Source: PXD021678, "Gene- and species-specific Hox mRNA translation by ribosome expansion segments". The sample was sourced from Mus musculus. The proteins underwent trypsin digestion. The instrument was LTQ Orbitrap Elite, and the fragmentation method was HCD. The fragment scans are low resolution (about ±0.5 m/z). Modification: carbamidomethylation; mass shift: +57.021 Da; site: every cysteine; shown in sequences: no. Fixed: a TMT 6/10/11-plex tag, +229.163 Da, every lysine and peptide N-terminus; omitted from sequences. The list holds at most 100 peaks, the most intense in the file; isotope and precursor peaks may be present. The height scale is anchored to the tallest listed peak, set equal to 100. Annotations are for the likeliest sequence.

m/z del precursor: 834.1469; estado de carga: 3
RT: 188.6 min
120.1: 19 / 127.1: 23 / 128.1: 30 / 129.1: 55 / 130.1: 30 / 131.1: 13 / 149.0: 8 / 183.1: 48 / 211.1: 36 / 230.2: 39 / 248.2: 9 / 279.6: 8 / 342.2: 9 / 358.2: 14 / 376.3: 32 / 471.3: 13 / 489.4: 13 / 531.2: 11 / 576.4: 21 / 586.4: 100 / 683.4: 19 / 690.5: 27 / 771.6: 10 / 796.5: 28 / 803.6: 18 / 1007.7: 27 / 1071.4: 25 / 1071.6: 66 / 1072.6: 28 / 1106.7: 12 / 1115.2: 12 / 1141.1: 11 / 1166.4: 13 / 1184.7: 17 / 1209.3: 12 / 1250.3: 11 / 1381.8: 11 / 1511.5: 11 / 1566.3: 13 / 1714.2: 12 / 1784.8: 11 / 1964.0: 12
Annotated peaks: y1 (376.3), y2 (489.4), y3 (576.4), y4 (690.5), y5 (803.6), y7 (1007.7), y8 (1106.7), b1 (358.2), b2 (471.3), b3 (586.4), b4 (683.4), b4++ (342.2), b5 (796.5), b7 (1071.6), b8 (1184.7), F immonium (120.1), b7 iso1 (1072.6)
Sequences that fit:
* QLDPLCDIPLVGFINSLK, 0.99
Elemental formula: C109[13C]8H192N24[15N]2O31S | Bond coverage: 14 of 17 | Protein: U3 small nucleolar RNA-interacting protein 2 (Rrp9, Q91WM3) | Location: 411-428 | Protein's organism: Mus musculus | Measured neutral mass: 2499.419 Da